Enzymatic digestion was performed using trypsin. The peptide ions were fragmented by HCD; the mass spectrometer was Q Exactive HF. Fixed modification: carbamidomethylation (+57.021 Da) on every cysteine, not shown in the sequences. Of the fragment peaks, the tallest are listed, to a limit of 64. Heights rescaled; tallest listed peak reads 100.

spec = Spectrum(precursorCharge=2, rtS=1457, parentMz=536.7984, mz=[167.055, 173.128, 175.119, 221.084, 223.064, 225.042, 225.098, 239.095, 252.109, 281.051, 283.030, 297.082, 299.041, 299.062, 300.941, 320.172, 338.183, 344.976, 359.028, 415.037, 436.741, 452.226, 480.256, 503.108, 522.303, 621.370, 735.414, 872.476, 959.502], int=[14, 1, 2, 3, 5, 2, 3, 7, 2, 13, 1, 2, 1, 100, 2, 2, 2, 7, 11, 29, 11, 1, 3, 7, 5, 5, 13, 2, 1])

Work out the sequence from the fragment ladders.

Precursor m/z = 536.7984, charge = 2+, neutral mass = 1071.582 Da.

y-ion ladder, read starting at the C-terminus, from H2O plus a proton (19.018):
y1 175.119: +156.101 = R
y(n) 522.303: +347.184 = an unread stretch
y(n) 621.370: +99.067 = V
y(n) 872.476: +251.106 = tentatively H + N, order unknown
y(n) 959.502: +87.026 = S
Going from the last y ion to the whole peptide (MH+): 113.09 = L/I

b series, N-terminal end first, starting from the mass of a proton (1.007):
b(n) 338.183: +337.176 = an unread stretch
b(n) 452.226: +114.043 = N
b(n) 735.414: +283.188 = an unread stretch
Spacing between the final b ion and MH+ minus water: 319.16 = tentatively R + Y, order unknown

From b 338.183, y 872.476 and the neutral mass: 137.06 = H
From b 735.414, y 522.303 and the neutral mass: 184.12 = tentatively A + L/I, order unknown
From b 735.414, y 175.119 and the neutral mass: 163.06 = Y

Result: LSHNV[184.12 Da]YR, incomplete where a mass is shown. Each L may be isoleucine.

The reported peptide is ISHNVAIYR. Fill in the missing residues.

184.12 = AI (calculated 184.121)
Whole peptide: calculated 1071.583 Da, measured 1071.582.

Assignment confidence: 99%
Annotation:
- 173.128: a2
- 175.119: y1
- 320.172: b3-H2O
- 338.183: b3
- 436.741: y7 2+
- 452.226: b4
- 480.256: y8 2+
- 522.303: y4
- 621.370: y5
- 735.414: b7
- 872.476: y7
- 959.502: y8